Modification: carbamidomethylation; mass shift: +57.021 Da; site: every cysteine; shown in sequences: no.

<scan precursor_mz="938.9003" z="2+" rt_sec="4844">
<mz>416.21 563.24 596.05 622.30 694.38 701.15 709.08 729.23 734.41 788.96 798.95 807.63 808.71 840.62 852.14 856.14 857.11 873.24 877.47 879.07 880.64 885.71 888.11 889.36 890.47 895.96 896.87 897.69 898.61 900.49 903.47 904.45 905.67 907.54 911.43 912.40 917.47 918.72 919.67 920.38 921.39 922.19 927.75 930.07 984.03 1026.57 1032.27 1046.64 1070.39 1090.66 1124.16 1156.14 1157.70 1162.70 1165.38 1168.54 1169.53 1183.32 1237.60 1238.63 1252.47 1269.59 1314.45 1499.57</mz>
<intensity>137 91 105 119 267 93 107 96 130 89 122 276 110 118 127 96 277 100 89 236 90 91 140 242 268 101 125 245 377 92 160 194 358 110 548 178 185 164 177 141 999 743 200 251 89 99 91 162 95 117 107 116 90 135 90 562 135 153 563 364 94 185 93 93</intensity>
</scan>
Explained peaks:
416.21,y4
563.24,y5
694.38,y6
709.08,b6
890.47,y8-H2O
930.07,parent-H2O 2+
1070.39,b9
1165.38,b10-H2O
1168.54,y10
1169.53,y10 isotope
1183.32,b10
1269.59,y11
1314.45,b11
1499.57,y13
Suggested sequence: DFDN(deam)DTPYTIMFGPDK
Chance of being right: 85%
Alternatives: none found
Mods: deamidation on N4
Chemical formula: C84H117N17O30S
Share of listed intensity explained: 20%
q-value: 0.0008
Observed mass: 1875.786 Da
Order taken from the database: D1-D3, N4-D5, P7-T9, G13-K16

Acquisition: Digestion protease: trypsin. Fragmentation was carried out by CID. Fragment masses are of low resolution, good to about 0.5 m/z.